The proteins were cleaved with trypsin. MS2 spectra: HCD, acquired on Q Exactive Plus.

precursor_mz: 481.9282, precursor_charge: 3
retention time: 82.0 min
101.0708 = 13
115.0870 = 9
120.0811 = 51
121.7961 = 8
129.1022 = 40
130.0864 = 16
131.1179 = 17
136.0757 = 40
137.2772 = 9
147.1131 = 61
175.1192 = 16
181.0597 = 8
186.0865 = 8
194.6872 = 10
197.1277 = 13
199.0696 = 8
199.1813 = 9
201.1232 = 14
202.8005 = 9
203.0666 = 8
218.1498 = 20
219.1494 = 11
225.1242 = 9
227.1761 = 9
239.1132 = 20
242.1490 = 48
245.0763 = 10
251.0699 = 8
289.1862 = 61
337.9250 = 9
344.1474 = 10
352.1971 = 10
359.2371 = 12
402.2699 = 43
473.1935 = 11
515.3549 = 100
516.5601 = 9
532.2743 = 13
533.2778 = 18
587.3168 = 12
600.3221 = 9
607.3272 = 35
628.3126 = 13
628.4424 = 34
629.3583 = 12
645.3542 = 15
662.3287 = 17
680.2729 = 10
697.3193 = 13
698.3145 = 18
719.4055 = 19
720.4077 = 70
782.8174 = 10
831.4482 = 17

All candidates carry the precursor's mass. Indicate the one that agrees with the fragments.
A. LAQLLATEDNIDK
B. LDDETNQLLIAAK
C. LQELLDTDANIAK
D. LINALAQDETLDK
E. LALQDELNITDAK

B fits best. Tally of matched b and y ions: 1 for A, 8 for B, 3 for C, 2 for D and 2 for E.

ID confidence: 0.99
Peaks accounted for:
147.1131 y1 +K
218.1498 y2 +A
289.1862 y3 +A
402.2699 y4 +I
515.3549 y5 +L
628.4424 y6 +L
344.1474 b3 +LDD
473.1935 b4 +E
129.1022 y1-H2O
130.0864 y1-NH3
201.1232 a2
101.0708 immonium Q
Further peaks fit a co-eluting peptide: THLTEDVINAAEK/3 at m/z 480.92, with b2 239.1132, b3 352.1971, y5 532.2743, y6 645.3542, b6 697.3193